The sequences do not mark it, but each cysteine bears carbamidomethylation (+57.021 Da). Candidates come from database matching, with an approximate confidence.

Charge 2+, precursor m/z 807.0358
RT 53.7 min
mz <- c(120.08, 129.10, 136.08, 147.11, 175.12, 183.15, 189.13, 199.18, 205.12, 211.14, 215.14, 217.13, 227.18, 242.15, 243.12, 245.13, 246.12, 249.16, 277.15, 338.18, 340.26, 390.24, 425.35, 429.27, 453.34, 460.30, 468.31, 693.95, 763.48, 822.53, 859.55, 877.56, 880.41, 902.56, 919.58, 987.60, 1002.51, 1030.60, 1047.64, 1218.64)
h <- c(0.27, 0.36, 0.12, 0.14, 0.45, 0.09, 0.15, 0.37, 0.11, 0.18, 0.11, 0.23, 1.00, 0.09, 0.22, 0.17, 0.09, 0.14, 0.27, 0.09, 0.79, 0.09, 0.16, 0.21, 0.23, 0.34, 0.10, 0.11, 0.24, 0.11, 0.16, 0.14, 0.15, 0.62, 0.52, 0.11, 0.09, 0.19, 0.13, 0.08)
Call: LLLLLQPPLPRALR
P(correct): 99%
Calculated monoisotopic mass: 1612.0552 Da
Precursor mass error: +1.1 ppm
Matched intensity: 56%
Backbone bonds with an ion: 7 of 13
Assignments: 175.12 y1, 822.53 y7, 919.58 y8, 460.30 y8^2, 1047.64 y9, 693.95 y12^2, 227.18 b2, 340.26 b3, 453.34 b4, 902.56 y8-NH3, 199.18 a2, 425.35 a4, 183.15 int(PL-CO), 211.14 int(PL), 242.15 int(LQ)

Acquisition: Ions fragmented via HCD. Sample: chemically synthesised peptides.